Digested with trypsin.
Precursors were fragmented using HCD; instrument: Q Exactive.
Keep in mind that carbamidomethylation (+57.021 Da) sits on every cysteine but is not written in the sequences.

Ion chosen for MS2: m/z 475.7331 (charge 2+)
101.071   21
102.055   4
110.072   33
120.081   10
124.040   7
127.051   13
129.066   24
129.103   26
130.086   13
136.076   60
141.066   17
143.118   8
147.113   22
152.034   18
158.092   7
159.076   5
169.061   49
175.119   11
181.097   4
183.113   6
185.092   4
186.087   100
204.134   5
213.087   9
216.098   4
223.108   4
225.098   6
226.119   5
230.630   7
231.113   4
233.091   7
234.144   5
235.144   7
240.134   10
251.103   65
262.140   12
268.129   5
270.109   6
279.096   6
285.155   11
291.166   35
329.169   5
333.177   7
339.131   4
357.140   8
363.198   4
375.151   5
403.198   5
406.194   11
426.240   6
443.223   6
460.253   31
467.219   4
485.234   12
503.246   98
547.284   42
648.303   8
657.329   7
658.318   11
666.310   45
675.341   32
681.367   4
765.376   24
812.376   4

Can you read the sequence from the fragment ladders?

Precursor m/z 475.7331, charge 2+, neutral mass 949.452 Da.

Series: y; read from: C-terminus; start: water plus a proton (19.018):
y1 147.113: +128.095 = K
y2 234.144: +87.031 = S
y3 291.166: +57.022 = G
y4 406.194: +115.028 = D
y5 503.246: +97.052 = P
y6 666.310: +163.064 = Y
y7 765.376: +99.066 = V
From the last y ion up to MH+: 185.08 = maybe A + N, or G + Q; order not shown

b fragments, read from the N-terminus, starting with one proton (1.007):
b2 186.087: +185.080 = maybe A + N, or G + Q; order not shown
b3 285.155: +99.068 = V

Sequence with mass gaps: [185.080]VYPDGSK.

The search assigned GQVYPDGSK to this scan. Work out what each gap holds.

The gap of 185.080 is GQ, calculated 185.080.
Its calculated mass is 949.451 Da, and the precursor gives 949.452.

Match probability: 0.99
Ions assigned: y1 147.113, y2 234.144, y3 291.166, y4 406.194, y5 503.246, y6 666.310, y7 765.376, b2 186.087, b3 285.155, y1-H2O 129.103, y1-NH3 130.086, y5-H2O 485.234, y6-H2O 648.303, b2-NH3 169.061, b3-NH3 268.129, a2 158.092, precursor-NH3++ 467.219, internal PD-CO 185.092, internal PD 213.087, internal PDG 270.109, internal PDGS 357.140, Q immonium 101.071, Y immonium 136.076